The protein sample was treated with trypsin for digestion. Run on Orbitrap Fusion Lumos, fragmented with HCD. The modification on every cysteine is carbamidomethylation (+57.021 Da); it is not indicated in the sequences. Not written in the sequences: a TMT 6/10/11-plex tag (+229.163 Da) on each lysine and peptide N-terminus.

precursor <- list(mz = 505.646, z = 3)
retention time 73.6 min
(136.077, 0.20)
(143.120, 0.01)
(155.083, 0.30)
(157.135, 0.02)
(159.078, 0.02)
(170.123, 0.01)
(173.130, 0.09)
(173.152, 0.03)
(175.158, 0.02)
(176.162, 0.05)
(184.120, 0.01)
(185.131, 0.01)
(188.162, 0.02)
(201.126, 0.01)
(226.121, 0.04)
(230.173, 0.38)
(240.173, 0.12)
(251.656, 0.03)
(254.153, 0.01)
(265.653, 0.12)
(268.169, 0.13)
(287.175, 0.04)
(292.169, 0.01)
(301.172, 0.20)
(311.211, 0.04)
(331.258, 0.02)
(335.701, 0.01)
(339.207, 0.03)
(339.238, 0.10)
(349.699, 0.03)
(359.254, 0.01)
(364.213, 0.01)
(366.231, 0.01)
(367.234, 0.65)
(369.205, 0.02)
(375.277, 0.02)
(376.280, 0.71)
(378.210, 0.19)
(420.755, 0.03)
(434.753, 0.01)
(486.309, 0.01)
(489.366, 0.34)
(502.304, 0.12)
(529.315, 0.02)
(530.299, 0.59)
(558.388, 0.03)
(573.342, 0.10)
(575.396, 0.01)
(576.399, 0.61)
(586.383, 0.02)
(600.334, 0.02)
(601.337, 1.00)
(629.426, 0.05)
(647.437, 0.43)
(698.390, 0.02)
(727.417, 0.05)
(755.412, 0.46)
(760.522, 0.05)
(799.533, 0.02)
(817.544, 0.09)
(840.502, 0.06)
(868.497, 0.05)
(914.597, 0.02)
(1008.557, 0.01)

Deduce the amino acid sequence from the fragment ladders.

The precursor's neutral mass is 1513.916 Da, given m/z 505.646 and charge 3+.

y-ion series, C-terminus onward, starting at 19.018 (water plus a proton):
y1 376.280: +357.262 = K(+229.16)
y2 489.366: +113.086 = L/I
y3 576.399: +87.033 = S
y4 647.437: +71.038 = A
y5 760.522: +113.085 = L/I
y6 817.544: +57.022 = G
y7 914.597: +97.053 = P
Subtract the last y ion from the whole peptide (MH+): 600.33 = a stretch that the mass alone does not identify

b ladder, read from the N-terminal end, beginning with a proton (1.007):
b1 367.234: +366.227 = H with the terminal +229.16
b2 530.299: +163.065 = Y
b3 601.337: +71.038 = A
b4 698.390: +97.053 = P
b5 755.412: +57.022 = G
b6 868.497: +113.085 = L/I

HYAPGLASLK, calculated mass 1513.902 Da, is the peptide that was matched. The masses do not tell L from I, so that choice is not read from the ladders.

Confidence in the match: high
Annotated peaks: 601.34 b3; 376.28 y1; 367.23 b1; 576.40 y3; 530.30 b2; 755.41 b5; 647.44 y4; 230.17 whole tag; 489.37 y2; 155.08 internal PG; 136.08 imm(Y); 301.17 b3^2+; 378.21 b5^2+; 268.17 internal PGL; 265.65 b2^2+; 502.30 a2; 339.24 a1; 573.34 a3; 173.13 internal SL-CO; 817.54 y6; 840.50 a6; 868.50 b6; 629.43 y4-H2O; 727.42 a5; 760.52 y5; 226.12 internal APG; 558.39 y3-H2O; 339.21 internal APGL; 349.70 b4^2+; 698.39 b4; 159.08 internal AS; 914.60 y7; 369.21 b5-H2O^2+; 799.53 y6-H2O; 157.14 internal LA-CO; 184.12 b1^2+; 359.25 y1-NH3; 292.17 b3-H2O^2+; 185.13 internal LA; 1008.56 b8-H2O; 434.75 b6^2+; 201.13 internal SL